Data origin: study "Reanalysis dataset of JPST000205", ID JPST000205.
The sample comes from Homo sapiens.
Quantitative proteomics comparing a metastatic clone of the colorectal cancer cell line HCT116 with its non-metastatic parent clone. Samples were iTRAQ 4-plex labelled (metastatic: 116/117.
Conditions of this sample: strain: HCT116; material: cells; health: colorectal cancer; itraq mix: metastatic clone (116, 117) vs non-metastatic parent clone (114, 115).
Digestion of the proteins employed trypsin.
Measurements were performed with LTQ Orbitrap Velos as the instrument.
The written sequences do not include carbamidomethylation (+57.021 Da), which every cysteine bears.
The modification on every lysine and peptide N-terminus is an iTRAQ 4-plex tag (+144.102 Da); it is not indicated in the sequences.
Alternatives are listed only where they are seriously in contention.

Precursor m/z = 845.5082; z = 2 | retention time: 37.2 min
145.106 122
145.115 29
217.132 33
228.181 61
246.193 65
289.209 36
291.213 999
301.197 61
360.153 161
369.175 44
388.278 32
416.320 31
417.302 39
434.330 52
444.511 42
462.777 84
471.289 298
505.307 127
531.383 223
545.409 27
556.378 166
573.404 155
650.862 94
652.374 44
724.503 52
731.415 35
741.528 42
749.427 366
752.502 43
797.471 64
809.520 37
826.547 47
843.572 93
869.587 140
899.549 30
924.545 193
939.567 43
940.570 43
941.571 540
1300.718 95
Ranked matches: {"KRPVGDPFDVK": "secure, 99%"}
Chemical formula: C69[13C]9H128N19[15N]3O19
Theoretical neutral mass: 1688.9939 Da
Fragment matches:
ion	m/z
y1	291.213
y3	505.307
y4	652.374
y5	749.427
b1	417.302
b2	573.404
b5	826.547
b6	941.571
b6++	471.289
b9	1300.718
b9++	650.862
y5-H2O	731.415
b2-NH3	556.378
b4-NH3	752.502
b5-NH3	809.520
b6-NH3	924.545
b6-NH3++	462.777
a2	545.409
internal-DPF	360.153
internal-PVGD	369.175